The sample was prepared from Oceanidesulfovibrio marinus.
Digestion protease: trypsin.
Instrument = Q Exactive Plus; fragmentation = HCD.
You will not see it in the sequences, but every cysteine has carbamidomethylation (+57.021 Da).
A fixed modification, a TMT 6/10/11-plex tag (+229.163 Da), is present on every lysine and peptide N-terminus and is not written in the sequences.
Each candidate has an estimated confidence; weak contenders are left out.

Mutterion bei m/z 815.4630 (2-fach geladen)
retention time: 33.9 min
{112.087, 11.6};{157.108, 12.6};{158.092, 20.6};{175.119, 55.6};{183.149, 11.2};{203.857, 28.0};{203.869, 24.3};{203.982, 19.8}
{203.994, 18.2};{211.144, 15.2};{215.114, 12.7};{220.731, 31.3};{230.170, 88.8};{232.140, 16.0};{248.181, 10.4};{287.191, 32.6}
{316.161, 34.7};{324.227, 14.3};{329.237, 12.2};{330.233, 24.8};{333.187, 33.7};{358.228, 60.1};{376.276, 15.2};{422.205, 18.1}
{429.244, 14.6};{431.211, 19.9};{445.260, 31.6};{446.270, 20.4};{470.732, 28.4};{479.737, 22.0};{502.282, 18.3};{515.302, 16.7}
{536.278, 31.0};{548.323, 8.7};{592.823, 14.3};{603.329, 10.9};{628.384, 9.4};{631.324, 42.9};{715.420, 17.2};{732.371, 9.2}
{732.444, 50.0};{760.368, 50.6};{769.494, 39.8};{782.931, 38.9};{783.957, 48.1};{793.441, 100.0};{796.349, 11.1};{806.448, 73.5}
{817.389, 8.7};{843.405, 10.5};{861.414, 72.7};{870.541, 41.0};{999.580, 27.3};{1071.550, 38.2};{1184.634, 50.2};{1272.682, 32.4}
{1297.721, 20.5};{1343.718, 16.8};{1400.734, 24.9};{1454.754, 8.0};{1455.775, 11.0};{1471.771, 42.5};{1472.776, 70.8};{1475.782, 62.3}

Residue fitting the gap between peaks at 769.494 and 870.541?
Here the gap is 101.047, a match for threonine (T) with its residue mass of 101.048.

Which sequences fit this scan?
GASGEETPLLITGR [probable]

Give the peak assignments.
imm(R-NH3) = 112.09, y1-H2O = 157.11, y1-NH3 = 158.09, y1 = 175.12, int. PL-CO = 183.15, int. PL = 211.14, y2-NH3 = 215.11, tag ion = 230.17, y2 = 232.14, b1 = 287.19, y3-NH3 = 316.16, int. PLL = 324.23, a2 = 330.23, y3 = 333.19, b2 = 358.23, y4-NH3 = 429.24, b3 = 445.26, y4 = 446.27, b4 = 502.28, a5 = 603.33, b5 = 631.32, a6 = 732.37, b6 = 760.37, y7 = 769.49, precursor-H2O++ = 806.45, b7-H2O = 843.41, b7 = 861.41, y8 = 870.54, y9 = 999.58, b9 = 1071.55, b10 = 1184.63, y12 = 1272.68, b11 = 1297.72, y13 = 1343.72, b13 = 1455.78

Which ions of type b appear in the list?
b1, b2, b3, b4, b5, b6, b7, b9, b10, b11 and b13.

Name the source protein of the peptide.
histidine kinase (E8L03_18165, A0ABX6NJA9), residues 782 to 795 (not unique: other genes encoding it, 1).

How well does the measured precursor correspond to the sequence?
Taking 815.4541 as the calculated m/z, the error equals +10.9 ppm.

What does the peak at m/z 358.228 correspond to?
m/z 358.228 is labelled b2, which refers to the first 2 residues (GA), charge 1+.